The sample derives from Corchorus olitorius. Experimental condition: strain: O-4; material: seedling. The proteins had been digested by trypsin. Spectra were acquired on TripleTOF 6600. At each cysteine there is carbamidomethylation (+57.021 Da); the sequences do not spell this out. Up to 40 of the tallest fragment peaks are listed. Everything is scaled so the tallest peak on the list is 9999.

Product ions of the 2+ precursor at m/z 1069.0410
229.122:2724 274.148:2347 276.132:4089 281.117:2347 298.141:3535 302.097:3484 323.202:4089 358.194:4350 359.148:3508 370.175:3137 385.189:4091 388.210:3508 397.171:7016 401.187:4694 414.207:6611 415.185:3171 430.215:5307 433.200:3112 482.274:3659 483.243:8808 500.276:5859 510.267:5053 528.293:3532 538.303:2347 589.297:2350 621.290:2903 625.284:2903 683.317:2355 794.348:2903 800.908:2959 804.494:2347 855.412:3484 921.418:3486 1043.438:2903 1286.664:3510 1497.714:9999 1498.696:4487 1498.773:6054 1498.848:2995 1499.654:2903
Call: LANDIIPNFAFGCINSVSGK
Estimated probability: 60%
Close rivals: none of these - 40%
Observed mass: 2136.067 Da
Fragment matches:
1497.714,y14
397.171,b4-NH3
414.207,b4
430.215,int. PNFA
510.267,b5-NH3
1498.696,y14 M+1
276.132,int. AFG
1286.664,y12
921.418,y9
274.148,y3-NH3